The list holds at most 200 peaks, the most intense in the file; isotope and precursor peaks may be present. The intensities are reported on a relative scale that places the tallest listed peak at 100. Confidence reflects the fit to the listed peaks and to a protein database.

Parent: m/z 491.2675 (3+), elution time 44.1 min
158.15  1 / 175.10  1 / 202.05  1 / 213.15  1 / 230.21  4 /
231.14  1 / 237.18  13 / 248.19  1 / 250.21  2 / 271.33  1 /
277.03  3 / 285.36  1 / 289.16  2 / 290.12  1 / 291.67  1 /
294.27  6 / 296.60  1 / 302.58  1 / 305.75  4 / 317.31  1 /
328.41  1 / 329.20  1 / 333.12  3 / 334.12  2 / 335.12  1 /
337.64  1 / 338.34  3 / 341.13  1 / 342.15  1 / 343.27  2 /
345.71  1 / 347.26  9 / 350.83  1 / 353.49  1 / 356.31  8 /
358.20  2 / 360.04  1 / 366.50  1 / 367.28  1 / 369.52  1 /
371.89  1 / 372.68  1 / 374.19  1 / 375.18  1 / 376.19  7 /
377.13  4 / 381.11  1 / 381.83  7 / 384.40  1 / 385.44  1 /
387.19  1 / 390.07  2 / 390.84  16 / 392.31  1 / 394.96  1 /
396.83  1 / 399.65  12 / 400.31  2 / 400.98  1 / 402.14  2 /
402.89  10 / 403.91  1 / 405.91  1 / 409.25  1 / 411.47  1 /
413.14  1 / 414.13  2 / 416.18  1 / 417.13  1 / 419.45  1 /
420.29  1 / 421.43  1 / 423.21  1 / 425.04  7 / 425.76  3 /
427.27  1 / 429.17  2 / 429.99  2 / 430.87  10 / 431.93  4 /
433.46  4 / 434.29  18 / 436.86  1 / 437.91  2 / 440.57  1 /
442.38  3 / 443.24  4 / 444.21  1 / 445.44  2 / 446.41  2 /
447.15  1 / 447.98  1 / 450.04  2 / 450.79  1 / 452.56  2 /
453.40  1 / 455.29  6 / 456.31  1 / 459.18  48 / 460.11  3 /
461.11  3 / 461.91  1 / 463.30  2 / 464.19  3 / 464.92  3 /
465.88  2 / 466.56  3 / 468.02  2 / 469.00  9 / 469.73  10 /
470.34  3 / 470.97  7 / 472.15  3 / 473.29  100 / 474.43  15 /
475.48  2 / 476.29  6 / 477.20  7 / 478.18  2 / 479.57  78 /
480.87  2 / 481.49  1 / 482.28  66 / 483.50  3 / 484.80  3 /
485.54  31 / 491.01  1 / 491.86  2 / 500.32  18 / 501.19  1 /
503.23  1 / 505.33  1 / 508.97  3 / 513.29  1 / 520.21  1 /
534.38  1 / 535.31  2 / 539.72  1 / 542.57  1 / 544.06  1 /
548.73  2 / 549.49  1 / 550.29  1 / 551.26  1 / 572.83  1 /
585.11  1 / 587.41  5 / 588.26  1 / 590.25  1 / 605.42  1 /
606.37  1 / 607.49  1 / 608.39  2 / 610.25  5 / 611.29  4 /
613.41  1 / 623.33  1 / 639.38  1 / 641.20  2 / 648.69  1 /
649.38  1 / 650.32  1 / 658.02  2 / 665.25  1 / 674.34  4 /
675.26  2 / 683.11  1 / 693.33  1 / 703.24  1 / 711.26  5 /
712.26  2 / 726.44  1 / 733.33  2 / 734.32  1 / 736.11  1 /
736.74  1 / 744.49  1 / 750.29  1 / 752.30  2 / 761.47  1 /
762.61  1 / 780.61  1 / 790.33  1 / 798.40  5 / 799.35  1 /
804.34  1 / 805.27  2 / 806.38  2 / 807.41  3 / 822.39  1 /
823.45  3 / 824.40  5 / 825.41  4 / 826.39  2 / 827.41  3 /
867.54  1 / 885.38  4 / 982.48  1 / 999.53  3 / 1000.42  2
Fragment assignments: 376.19 = y1; 473.29 = y2; 237.18 = y2++; 587.41 = y3; 674.34 = y4; 482.28 = b2; 610.25 = b3; 711.26 = b4; 356.31 = b4++; 798.40 = b5; 399.65 = b5++; 885.38 = b6; 443.24 = b6++; 999.53 = b7; 500.32 = b7++; 464.19 = b2-H2O; 347.26 = b4-H2O++; 390.84 = b5-H2O++; 434.29 = b6-H2O++; 485.54 = prec-H2O+++; 474.43 = y2 M+1; 588.26 = y3 M+1; 675.26 = y4 M+1; 712.26 = b4 M+1; 799.35 = b5 M+1; 1000.42 = b7 M+1
Putative peptide: (+229.16)-HDQTSSNPK(+229.16) (99%)
PTMs: a TMT 6/10/11-plex tag on the N-terminus and a TMT 6/10/11-plex tag on K9
Share of listed intensity explained: 44%
Bond coverage: 7 of 8
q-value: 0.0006
From protein: Tricarboxylate transport protein, mitochondrial (Slc25a1, P32089)
Residues: 152-160
Protein's organism: Rattus norvegicus
Observed mass: 1470.781 Da
Cleavage: one end was not made by the enzyme
Order not fixed by the main ion series: H1-D2

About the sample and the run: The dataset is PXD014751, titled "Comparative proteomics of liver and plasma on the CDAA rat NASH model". The sample originates from Rattus norvegicus. Proteolytic enzyme: trypsin. Acquired on Orbitrap Fusion Lumos with CID. MS2 resolution: low (0.5 m/z tolerance).